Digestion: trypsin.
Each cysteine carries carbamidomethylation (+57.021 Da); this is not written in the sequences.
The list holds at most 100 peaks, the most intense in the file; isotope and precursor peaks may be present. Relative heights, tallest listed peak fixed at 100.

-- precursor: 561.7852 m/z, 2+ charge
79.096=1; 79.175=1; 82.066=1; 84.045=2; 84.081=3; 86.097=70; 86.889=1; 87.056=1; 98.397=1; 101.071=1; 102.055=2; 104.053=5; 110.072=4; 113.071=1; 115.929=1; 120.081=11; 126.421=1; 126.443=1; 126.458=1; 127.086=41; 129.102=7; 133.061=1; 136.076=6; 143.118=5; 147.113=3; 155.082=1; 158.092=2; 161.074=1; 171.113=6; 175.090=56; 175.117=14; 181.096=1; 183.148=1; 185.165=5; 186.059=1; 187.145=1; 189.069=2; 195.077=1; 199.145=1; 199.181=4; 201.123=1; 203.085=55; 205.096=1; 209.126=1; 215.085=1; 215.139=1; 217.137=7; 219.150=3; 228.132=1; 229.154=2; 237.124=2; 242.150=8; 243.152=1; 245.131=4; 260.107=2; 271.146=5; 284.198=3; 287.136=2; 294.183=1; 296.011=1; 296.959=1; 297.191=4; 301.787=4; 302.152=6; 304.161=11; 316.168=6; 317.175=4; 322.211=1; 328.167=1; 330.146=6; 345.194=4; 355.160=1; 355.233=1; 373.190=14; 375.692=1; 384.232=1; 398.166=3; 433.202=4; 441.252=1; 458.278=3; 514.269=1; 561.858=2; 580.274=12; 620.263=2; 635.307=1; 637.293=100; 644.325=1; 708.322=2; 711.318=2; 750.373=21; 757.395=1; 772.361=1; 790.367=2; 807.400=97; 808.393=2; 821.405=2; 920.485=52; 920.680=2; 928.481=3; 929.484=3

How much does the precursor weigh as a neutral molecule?
From (m/z − 1.00728) × 2 we get 1121.556 Da.

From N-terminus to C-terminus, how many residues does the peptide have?
10 residues.

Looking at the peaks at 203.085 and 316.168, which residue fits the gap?
Gap: 113.083 | Match: leucine or isoleucine (L/I) | Residue mass: 113.084

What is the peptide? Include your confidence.
AMLGIGFEER
Confidence: secure

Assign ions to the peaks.
637.293: y5+ | 807.400: y7+ | 86.097: imm. L/I | 175.090: a2+ | 203.085: b2+ | 920.485: y8+ | 750.373: y6+ | 175.117: y1+ | 373.190: b4+ | 580.274: y4+ | 304.161: y2+ | 120.081: imm. F | 217.137: int ML-CO | 302.152: int MLG | 171.113: int LG | 316.168: b3+ | 104.053: imm. M | 143.118: int LG-CO | 345.194: a4+ | 433.202: y3+ | 245.131: int ML | 284.198: int LGI | 158.092: y1-NH3+ | 102.055: imm. E | 790.367: y7-NH3+ | 287.136: y2-NH3+ | 620.263: y5-NH3+ | 84.045: imm. E-H2O | 205.096: int GF | 375.692: y6++ | 228.132: int GIG

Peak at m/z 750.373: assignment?
For m/z 750.373, the assignment is y6+: the last 6 residues (IGFEER), charge 1+.

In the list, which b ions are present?
b2, b3 and b4.

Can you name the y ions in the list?
y1, y2, y3, y4, y5, y6, y7 and y8.

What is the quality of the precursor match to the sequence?
The theoretical m/z is 561.7842, which gives an error of +1.7 ppm.